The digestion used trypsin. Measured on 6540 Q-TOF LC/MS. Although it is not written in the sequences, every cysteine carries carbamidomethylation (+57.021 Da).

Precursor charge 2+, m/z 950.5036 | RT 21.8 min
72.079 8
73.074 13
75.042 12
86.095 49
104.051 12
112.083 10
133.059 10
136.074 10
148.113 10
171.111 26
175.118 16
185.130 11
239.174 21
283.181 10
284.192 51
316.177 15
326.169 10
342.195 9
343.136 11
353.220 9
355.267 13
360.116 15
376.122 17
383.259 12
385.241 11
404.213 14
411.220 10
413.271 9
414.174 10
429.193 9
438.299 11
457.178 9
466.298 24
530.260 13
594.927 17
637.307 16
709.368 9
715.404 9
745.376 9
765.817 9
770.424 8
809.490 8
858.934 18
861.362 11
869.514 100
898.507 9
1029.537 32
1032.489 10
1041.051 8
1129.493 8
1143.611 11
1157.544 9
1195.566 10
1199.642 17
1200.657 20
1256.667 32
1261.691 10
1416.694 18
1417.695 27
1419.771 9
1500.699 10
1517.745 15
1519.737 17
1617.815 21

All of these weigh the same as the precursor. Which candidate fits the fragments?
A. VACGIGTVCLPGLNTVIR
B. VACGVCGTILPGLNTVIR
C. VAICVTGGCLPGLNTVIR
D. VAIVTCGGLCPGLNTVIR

Candidate D.

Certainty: confident
Peaks accounted for: y1 175.118, y8 869.514, y9 1029.537, y11 1199.642, y12 1256.667, y13 1416.694, y14 1517.745, b2 171.111, b3 284.192, b4 383.259, y14-NH3 1500.699, b5-H2O 466.298, a4 355.267, internal TCGG 376.122, internal AIVT 385.241, immonium V 72.079, immonium L/I 86.095, y13 isotope 1417.695